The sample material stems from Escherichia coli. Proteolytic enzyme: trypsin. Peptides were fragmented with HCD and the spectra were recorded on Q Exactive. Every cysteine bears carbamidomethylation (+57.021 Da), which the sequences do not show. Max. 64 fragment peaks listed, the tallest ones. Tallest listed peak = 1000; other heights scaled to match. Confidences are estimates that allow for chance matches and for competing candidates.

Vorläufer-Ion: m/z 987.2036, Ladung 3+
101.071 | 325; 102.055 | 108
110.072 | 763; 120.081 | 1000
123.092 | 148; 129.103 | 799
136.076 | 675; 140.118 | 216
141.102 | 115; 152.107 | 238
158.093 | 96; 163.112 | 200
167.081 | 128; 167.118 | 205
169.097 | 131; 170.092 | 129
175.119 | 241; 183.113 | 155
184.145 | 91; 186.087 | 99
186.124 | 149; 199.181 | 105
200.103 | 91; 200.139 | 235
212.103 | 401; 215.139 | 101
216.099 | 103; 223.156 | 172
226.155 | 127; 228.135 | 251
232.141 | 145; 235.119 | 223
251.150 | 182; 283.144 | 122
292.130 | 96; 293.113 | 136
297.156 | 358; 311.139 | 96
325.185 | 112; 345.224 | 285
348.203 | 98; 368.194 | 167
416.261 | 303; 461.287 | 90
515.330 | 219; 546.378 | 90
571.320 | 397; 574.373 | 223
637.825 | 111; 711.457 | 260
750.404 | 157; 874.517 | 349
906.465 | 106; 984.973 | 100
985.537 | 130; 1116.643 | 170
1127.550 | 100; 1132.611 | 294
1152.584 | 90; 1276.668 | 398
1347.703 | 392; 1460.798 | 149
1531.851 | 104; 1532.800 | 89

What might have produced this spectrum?
* LLPHIPADQFPAQALACELYK(+68.03)VAGIR - firm, 99%

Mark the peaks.
175.12: y1
345.22: y3
416.26: y4
515.33: y5
711.46: y6
874.52: y7
1116.64: y9
1276.67: y10
1347.70: y11
1460.80: y12
1531.85: y13
461.29: b4
574.37: b5
985.54: b9
1132.61: b10
750.40: b14++
158.09: y1-NH3
199.18: a2
546.38: a5
141.10: int PA-CO
169.10: int PA
200.10: int AQ
223.16: int HI-CO
228.14: int VAG
235.12: int PH
251.15: int HI
297.16: int PAQ
348.20: int LPH
368.19: int PAQA
101.07: imm. Q
102.06: imm. E
110.07: imm. H
120.08: imm. F
136.08: imm. Y

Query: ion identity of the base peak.
The ion imm. F gives the peak at m/z 120.081; it corresponds to the immonium ion of phenylalanine.

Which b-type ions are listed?
b4, b5, b9, b10 and b14.

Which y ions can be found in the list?
y1, y3, y4, y5, y6, y7, y9, y10, y11, y12 and y13.